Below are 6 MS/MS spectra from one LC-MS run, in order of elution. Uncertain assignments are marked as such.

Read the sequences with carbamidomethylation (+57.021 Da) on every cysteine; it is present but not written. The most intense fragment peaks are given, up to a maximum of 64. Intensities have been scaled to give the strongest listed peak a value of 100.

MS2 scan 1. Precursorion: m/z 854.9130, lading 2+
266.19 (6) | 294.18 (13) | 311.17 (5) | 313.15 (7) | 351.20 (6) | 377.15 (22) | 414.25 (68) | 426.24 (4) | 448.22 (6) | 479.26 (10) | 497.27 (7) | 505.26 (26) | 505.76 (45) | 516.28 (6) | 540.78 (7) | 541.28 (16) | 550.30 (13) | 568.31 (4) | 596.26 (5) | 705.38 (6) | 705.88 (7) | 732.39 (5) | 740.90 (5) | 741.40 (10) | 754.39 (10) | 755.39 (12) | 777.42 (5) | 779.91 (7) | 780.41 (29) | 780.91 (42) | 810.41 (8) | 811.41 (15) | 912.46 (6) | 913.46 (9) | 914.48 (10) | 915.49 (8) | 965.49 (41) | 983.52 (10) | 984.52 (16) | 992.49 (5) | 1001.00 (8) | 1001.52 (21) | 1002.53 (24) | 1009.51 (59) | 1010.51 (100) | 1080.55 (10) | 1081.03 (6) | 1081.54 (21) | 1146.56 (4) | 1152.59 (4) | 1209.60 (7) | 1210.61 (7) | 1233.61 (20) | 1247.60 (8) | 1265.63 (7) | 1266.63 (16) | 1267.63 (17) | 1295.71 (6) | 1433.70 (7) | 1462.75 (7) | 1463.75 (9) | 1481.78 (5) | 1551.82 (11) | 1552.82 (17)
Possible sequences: {"FNDVPASTGYGEPVQK": "low"}
Observed mass: 1707.811 Da
Peak labels:
mz,ion
1233.61,y12
377.15,b3
Likely co-fragmented peptide: ASTAGKPSLTSPPVGGAAPTGPQDPAAR/3 at m/z 853.78, with y4 414.25, b6 516.28, y7 754.39, y8 811.41, y9 912.46, b11 1001.52, y10 1009.51, y14 1265.63

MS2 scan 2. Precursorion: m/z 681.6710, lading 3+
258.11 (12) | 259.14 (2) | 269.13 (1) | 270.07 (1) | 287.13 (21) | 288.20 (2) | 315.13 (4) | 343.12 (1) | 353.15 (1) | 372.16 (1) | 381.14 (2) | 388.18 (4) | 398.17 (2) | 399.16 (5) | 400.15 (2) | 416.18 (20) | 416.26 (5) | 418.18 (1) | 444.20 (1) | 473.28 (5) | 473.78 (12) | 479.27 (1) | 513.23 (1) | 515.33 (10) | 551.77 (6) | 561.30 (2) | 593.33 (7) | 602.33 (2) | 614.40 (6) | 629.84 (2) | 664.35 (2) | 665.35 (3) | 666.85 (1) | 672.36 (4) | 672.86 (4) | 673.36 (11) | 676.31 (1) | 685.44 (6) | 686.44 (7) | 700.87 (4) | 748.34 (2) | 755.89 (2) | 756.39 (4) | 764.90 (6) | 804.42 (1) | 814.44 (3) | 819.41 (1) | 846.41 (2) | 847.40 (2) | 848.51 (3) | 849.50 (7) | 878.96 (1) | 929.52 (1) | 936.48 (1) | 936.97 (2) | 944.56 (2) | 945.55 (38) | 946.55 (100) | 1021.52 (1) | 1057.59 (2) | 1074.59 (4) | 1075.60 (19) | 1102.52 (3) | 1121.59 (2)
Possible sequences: {"GNDEVQAALDEASLRETPK": "fairly high"}
Monoisotopic mass: 2041.9916 Da | Observed mass: 2041.991 Da
Peak labels:
mz,ion
629.84,y11++
665.35,y12++
700.87,y13++
764.90,y14++
814.44,y15++
878.96,y16++
936.48,y17++
755.89,y14-H2O++
756.39,y14-NH3++
270.07,b3-NH3
936.97,y17++ isotope
Likely co-fragmented peptide: TGQEPYAVVQLR/2 at m/z 680.86, with b3 287.13, y2 288.20, b4 416.18, y3 416.26, y4 515.33, y5 614.40, y6 685.44, b8 846.41, y7 848.51, y8 945.55, y9 1074.59

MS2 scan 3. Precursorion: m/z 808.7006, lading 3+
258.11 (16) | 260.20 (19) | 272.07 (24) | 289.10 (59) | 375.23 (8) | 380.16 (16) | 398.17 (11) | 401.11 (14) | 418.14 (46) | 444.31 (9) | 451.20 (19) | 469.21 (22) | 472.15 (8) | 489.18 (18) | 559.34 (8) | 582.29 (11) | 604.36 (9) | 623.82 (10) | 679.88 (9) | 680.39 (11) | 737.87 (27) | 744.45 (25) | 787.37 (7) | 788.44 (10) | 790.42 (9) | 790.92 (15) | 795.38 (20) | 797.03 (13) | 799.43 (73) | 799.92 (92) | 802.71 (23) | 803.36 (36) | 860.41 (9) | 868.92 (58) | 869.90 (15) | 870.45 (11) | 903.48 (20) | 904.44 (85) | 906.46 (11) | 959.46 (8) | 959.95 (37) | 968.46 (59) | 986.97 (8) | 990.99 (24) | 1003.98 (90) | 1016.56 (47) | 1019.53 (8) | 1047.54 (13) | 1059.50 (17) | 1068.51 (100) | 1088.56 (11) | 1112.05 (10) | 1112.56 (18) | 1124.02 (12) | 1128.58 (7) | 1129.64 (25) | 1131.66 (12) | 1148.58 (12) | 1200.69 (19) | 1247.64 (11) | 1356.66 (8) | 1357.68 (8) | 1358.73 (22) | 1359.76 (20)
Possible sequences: {"CQEAQAFDEVWVATDDDRIR": "high"}
Monoisotopic mass: 2423.0812 Da | Observed mass: 2423.080 Da
Peak labels:
mz,ion
444.31,y3
559.34,y4
623.82,y10++
737.87,y12++
795.38,y13++
868.92,y14++
904.44,y15++
968.46,y16++
1003.98,y17++
1068.51,y18++
289.10,b2
418.14,b3
489.18,b4
860.41,y14-NH3++
959.46,y16-H2O++
959.95,y16-NH3++
1059.50,y18-H2O++
1124.02,y19-NH3++
272.07,b2-NH3
401.11,b3-NH3
472.15,b4-NH3
802.71,precursor-H2O+++
Likely co-fragmented peptide: EQGTAILDDVAKDLK/2 at m/z 808.43, with b2 258.11, y2 260.20, y3 375.23, y8 903.48, y9 1016.56, y10 1129.64, y11 1200.69

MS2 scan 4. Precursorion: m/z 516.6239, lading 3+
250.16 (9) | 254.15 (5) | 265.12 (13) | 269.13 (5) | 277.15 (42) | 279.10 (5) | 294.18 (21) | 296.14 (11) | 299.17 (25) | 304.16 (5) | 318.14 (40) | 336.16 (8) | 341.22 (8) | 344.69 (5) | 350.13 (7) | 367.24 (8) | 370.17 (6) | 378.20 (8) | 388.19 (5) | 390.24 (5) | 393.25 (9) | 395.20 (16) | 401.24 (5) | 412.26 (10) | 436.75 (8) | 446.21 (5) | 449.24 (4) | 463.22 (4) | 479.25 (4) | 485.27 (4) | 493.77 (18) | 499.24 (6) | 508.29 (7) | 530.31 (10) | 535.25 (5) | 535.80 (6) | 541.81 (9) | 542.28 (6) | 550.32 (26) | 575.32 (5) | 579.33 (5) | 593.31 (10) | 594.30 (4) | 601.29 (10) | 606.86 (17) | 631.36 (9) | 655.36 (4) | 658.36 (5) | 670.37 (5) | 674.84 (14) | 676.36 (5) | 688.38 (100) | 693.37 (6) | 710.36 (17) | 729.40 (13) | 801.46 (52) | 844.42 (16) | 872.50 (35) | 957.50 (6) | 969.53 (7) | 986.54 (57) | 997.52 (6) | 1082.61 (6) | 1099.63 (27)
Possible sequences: {"ATYLLNALGTHVFK": "high"}
Monoisotopic mass: 1546.8508 Da | Observed mass: 1546.850 Da
Peak labels:
mz,ion
294.18,y2
393.25,y3
530.31,y4
631.36,y5
688.38,y6
344.69,y6++
801.46,y7
401.24,y7++
872.50,y8
436.75,y8++
986.54,y9
493.77,y9++
1099.63,y10
550.32,y10++
606.86,y11++
336.16,b3
449.24,b4
676.36,b6
277.15,y2-NH3
670.37,y6-H2O
485.27,y9-NH3++
1082.61,y10-NH3
541.81,y10-NH3++
318.14,b3-H2O
658.36,b6-H2O
729.40,b7-H2O
265.12,int TY
296.14,int GTH
299.17,int LNA
341.22,int LLN
378.20,int TYL
390.24,int YLL
395.20,int GTHV
412.26,int LLNA
Likely co-fragmented peptide: TGGATFLAYDLIDKAPEER/4 at m/z 517.52, with y2 304.16, b6 535.25, y5 601.29, y7 844.42, y8 957.50

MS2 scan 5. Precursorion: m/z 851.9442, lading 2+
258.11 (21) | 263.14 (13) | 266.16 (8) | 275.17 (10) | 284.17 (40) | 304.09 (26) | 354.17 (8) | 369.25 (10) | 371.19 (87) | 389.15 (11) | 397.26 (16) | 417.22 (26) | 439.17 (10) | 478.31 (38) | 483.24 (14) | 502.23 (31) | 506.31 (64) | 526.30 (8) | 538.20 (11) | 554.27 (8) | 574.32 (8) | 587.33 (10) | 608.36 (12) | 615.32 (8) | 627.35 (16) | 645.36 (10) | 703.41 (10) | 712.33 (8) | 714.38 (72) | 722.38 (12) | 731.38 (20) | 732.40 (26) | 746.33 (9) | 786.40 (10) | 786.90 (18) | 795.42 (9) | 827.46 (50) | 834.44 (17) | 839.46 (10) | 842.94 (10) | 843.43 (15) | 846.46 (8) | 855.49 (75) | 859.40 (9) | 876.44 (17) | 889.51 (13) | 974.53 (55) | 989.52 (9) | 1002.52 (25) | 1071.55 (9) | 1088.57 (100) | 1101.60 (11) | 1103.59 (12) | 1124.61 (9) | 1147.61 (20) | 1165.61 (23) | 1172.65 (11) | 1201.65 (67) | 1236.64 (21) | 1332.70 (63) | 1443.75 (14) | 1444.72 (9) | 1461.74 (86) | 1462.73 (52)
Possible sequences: {"LQEMLNFISTEIHK": "high"}
Monoisotopic mass: 1701.8760 Da | Observed mass: 1701.874 Da
Peak labels:
mz,ion
284.17,y2
397.26,y3
526.30,y4
627.35,y5
714.38,y6
827.46,y7
974.53,y8
1088.57,y9
1201.65,y10
1332.70,y11
1461.74,y12
731.38,y12++
795.42,y13++
371.19,b3
502.23,b4
615.32,b5
876.44,b7
989.52,b8
266.16,y2-H2O
1071.55,y9-NH3
1443.75,y12-H2O
1444.72,y12-NH3
722.38,y12-H2O++
786.40,y13-H2O++
786.90,y13-NH3++
354.17,b3-NH3
712.33,b6-NH3
859.40,b7-NH3
842.94,precursor-H2O++
843.43,precursor-NH3++
258.11,int QE
389.15,int QEM

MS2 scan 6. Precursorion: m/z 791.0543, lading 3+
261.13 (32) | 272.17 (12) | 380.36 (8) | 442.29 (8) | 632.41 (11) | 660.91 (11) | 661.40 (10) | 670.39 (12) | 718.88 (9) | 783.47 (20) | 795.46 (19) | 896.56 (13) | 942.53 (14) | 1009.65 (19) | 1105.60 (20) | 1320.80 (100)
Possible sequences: {"ALNADEAYSPAYYFYATLLSK": "fairly high"}
Monoisotopic mass: 2370.1420 Da | Observed mass: 2370.141 Da
Peak labels:
mz,ion
795.46,y7
942.53,y8
1105.60,y9
718.88,y12++
Likely co-fragmented peptide: LM[Oxidation]PDVLLLDLGLPR/2 at m/z 790.96, with b2 261.13, y2 272.17, y6 670.39, y8 896.56, y9 1009.65, y12 1320.80

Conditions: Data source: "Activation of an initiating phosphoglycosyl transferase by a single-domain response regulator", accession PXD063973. The analysed material came from Myxococcus xanthus DK 1622. Recorded for this sample: strain: DK1622 background; material: cells. Digested with trypsin. Setup: Orbitrap Exploris 480, HCD.